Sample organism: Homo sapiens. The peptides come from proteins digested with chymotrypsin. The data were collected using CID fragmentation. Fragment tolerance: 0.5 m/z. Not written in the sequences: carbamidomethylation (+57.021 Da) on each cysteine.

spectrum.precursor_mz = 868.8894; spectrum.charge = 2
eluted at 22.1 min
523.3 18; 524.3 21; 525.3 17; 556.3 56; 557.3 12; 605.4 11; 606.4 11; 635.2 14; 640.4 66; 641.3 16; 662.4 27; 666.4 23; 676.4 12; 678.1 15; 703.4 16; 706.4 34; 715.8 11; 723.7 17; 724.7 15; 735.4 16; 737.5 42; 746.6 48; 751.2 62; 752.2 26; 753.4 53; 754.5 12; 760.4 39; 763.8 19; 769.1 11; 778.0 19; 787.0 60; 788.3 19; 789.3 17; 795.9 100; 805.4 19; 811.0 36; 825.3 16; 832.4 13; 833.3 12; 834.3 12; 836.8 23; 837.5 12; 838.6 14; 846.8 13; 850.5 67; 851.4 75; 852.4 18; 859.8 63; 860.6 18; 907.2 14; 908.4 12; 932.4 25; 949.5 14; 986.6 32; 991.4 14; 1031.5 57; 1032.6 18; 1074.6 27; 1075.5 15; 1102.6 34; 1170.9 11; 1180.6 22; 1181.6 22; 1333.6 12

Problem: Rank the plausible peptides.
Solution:
* CGM[Oxidation]GGPRTVVAGSSDAAQ [fairly high, 95%]
* CGMGGP[Oxidation]RTVVAGSSDAAQ [very low, 5%]
Same sequence; the site is what is uncertain.

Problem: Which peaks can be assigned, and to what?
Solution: 795.9: b17^2, 859.8: precursor-18^2, 1031.5: b10, 760.4: y16^2 or b16^2, 706.4: y8, 1102.6: b11, 932.4: b9, 805.4: y9, 1032.6: b10+i, 635.2: y7, 1333.6: b14

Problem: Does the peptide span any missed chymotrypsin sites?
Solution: The peptide contains none.

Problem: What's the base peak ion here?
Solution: m/z 795.9 is labelled b17^2, which refers to the first 17 residues (CGMGGPRTVVAGSSDAA), charge 2+.